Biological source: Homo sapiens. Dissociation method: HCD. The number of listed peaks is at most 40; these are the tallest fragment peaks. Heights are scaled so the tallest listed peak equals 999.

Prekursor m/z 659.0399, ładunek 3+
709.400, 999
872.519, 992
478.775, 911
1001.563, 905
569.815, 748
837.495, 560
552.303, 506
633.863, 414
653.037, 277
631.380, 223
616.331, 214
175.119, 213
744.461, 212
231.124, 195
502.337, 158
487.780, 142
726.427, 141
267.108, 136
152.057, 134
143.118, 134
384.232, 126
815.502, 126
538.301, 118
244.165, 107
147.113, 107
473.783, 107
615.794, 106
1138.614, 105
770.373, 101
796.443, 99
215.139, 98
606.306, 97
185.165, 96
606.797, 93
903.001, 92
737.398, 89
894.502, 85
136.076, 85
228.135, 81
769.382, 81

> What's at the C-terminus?
R, that is, arginine.

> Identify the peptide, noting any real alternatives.
1) AVGRPLDKHEGALETLLR [confident, 99%]

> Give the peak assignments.
* 175.12 = y_1
* 502.34 = y_4
* 631.38 = y_5
* 744.46 = y_6
* 815.50 = y_7
* 872.52 = y_8
* 1001.56 = y_9
* 1138.61 = y_10
* 569.82 = y_10^2+
* 633.86 = y_11^2+
* 796.44 = y_14^2+
* 903.00 = y_16^2+
* 228.14 = b_3
* 384.23 = b_4
* 709.40 = b_7
* 837.50 = b_8
* 487.78 = b_9^2+
* 552.30 = b_10^2+
* 616.33 = b_12^2+
* 737.40 = b_14^2+
* 478.78 = b_9-18^2+
* 143.12 = a_2
* 653.04 = precursor-18^3+
* 215.14 = internal TL
* 267.11 = internal HE

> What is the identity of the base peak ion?
Ion: b_7. m/z: 709.400. Corresponds to the first 7 residues (AVGRPLD), charge 1+.

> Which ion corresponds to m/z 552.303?
m/z 552.303 is assigned as b_10^2+, that is, the first 10 residues (AVGRPLDKHE), charge 2+.